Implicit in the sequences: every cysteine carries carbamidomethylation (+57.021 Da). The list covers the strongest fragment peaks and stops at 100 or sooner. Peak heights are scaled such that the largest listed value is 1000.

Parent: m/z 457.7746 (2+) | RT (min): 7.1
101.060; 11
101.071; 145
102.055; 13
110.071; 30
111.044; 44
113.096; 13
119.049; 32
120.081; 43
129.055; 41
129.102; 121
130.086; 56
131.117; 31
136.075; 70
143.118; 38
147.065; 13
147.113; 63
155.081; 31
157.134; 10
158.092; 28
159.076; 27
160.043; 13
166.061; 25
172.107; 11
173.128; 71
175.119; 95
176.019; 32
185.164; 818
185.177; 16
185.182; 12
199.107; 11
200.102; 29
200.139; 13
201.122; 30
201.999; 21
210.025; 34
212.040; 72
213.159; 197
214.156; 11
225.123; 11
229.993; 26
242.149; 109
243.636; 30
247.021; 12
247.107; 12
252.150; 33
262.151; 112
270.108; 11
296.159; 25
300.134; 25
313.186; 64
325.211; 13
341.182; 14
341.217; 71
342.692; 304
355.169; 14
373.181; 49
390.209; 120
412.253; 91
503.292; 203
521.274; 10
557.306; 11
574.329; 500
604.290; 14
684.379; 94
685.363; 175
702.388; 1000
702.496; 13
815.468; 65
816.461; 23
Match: VIQALQSR
Conf.: almost certain, 99%
Monoisotopic mass: 913.5345 Da | Precursor neutral mass: 913.535 Da
Fragment ions:
ion	m/z
imm(Q)	101.071
y1-NH3	158.092
int(QA-CO)	172.107
y1	175.119
a2	185.164
int(QA)	200.102
b2	213.159
int(IQ-CO)	214.156
int(IQ)	242.149
y4-NH3++	243.636
y4++	252.150
y2	262.151
int(IQA)	313.186
b3	341.217
y6-H2O++	342.692
y3-NH3	373.181
y3	390.209
b4	412.253
y4	503.292
y5-NH3	557.306
y5	574.329
y6-H2O	684.379
y6-NH3	685.363
y6	702.388
y7	815.468

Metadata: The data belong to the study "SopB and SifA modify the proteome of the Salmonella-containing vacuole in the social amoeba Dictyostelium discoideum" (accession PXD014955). Species listed for the study: Dictyostelium discoideum and Salmonella enterica subsp. enterica serovar Typhimurium str. 14028S. Recorded for this sample: fraction: gel slice 1. Digestion protease: trypsin. Instrument and fragmentation method: Q Exactive, HCD.